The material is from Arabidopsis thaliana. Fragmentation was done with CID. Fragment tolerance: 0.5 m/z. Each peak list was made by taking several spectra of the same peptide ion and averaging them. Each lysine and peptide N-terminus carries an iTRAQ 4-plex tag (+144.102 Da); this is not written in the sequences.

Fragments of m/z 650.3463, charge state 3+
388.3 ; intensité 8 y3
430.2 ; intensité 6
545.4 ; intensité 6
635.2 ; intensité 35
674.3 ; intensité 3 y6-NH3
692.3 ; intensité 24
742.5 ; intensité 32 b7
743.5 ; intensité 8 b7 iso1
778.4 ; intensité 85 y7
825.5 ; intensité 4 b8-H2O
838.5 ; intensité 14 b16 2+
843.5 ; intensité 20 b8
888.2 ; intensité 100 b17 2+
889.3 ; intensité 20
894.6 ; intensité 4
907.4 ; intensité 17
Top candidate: GLASVGLTSLQSGMDNVR (prob. 60%)